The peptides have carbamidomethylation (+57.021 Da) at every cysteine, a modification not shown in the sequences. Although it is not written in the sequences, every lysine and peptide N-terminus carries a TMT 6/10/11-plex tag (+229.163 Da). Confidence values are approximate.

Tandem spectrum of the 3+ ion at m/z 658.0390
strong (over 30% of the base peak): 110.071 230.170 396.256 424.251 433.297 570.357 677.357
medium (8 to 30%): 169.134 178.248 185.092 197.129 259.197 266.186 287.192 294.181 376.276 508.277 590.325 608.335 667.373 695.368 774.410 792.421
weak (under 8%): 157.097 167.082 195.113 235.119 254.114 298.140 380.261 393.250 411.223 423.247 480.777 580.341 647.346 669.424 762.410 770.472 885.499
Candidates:
#1 GHPSSPPVVDTVHGK (almost certain)
Monoisotopic mass: 1971.0944 Da
Precursor error: +0.4 ppm
Intensity explained: 93%
Bonds covered: 11 of 14
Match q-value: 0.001
Source protein: Liver carboxylesterase 1 (CES1, P23141)
Location: 18-32
Taxon: Homo sapiens
Precursor neutral mass: 1971.095 Da
Termini: one end was not made by the enzyme
Order not shown by the fragments: P3-S4, P7-V9
Peak assignments: 110.07: Imm-H, 157.10: int. PS-CO, 167.08: int. PS-H2O, 169.13: int. PV-CO, 185.09: int. PS, 195.11: int. PP, 197.13: int. PV, 230.17: intact tag, 235.12: int. HP, 259.20: a1, 287.19: b1, 294.18: int. PPV, 376.28: y1, 393.25: int. PPVV, 396.26: a2, 411.22: int. PVVD, 424.25: b2, 433.30: y2, 508.28: int. PPVVD, 570.36: y3, 580.34: a4, 590.33: b4-H2O, 608.34: b4, 667.37: a5, 669.42: y4, 677.36: b5-H2O, 695.37: b5, 770.47: y5, 774.41: b6-H2O, 792.42: b6, 885.50: y6

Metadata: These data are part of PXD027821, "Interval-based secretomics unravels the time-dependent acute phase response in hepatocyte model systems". Organism(s): Homo sapiens. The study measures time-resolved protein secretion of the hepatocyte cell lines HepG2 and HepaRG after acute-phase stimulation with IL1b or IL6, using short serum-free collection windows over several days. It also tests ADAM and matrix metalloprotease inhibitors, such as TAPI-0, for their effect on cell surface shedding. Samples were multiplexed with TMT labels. Experimental condition: material: secretome (cell culture supernatant). Protein cleavage by trypsin. Acquired on Q Exactive.